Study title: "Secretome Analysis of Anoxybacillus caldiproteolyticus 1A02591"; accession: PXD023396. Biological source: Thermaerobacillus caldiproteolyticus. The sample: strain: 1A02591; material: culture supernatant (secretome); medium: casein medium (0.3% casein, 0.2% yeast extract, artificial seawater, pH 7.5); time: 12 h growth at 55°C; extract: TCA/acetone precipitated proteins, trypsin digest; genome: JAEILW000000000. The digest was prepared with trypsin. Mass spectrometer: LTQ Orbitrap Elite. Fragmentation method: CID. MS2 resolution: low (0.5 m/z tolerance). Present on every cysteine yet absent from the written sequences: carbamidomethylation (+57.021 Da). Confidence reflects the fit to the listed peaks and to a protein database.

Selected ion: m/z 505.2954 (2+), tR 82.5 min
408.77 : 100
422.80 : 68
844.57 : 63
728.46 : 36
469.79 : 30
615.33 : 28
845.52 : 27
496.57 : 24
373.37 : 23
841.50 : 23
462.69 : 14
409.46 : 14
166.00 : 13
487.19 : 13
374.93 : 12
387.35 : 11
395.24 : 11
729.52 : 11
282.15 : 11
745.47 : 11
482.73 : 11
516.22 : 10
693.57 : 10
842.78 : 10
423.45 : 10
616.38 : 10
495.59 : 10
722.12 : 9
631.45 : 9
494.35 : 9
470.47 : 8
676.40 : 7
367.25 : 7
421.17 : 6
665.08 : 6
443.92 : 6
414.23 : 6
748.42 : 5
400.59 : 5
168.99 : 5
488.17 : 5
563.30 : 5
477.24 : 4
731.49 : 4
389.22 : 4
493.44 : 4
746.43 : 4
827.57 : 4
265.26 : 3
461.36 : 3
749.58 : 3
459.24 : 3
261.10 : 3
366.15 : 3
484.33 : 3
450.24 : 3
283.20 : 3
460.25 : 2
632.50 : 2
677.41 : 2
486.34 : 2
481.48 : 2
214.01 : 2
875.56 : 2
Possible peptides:
1. APIIVHNVF (secure, 99%)
Modified residues: none
Elemental formula: C49H76N12O11
Precursor error: +0.6 ppm
Explained intensity: 57%
Protein match: Lipoprotein YerB (HNR31_003668, A0A7W0BZJ4)
Protein positions: 254-262
Protein's organism: Thermaerobacillus caldiproteolyticus
Precursor neutral mass: 1008.576 Da
Specificity: one end was not made by the enzyme
Peak identities:
408.77 : 100 "?"
422.80 : 68 "b8(2+)"
844.57 : 63 "b8"
728.46 : 36 "y6"
469.79 : 30 "y8(2+)"
615.33 : 28 "y5"
845.52 : 27 "b8 M+1"
496.57 : 24 "parent-H2O(2+)"
373.37 : 23 "b7(2+)"
841.50 : 23 "y7"
462.69 : 14 "?"
409.46 : 14 "?"
166.00 : 13 "y1"
487.19 : 13 "?"
374.93 : 12 "?"
387.35 : 11 "?"
395.24 : 11 "b4"
729.52 : 11 "y6 M+1"
282.15 : 11 "b3"
745.47 : 11 "b7"
482.73 : 11 "?"
516.22 : 10 "y4"
693.57 : 10 "?"
842.78 : 10 "?"
423.45 : 10 "?"
616.38 : 10 "y5 M+1"
495.59 : 10 "?"
722.12 : 9 "?"
631.45 : 9 "b6"
494.35 : 9 "b5"
470.47 : 8 "?"
676.40 : 7 "?"
367.25 : 7 "a4"
421.17 : 6 "?"
665.08 : 6 "?"
443.92 : 6 "?"
414.23 : 6 "?"
748.42 : 5 "?"
400.59 : 5 "?"
168.99 : 5 "b2"
488.17 : 5 "?"
563.30 : 5 "?"
477.24 : 4 "?"
731.49 : 4 "?"
389.22 : 4 "?"
493.44 : 4 "?"
746.43 : 4 "b7 M+1"
827.57 : 4 "b8-NH3"
265.26 : 3 "y2"
461.36 : 3 "?"
749.58 : 3 "?"
459.24 : 3 "?"
261.10 : 3 "?"
366.15 : 3 "?"
484.33 : 3 "?"
450.24 : 3 "?"
283.20 : 3 "?"
460.25 : 2 "?"
632.50 : 2 "b6 M+1"
677.41 : 2 "?"
486.34 : 2 "?"
481.48 : 2 "?"
214.01 : 2 "?"
875.56 : 2 "?"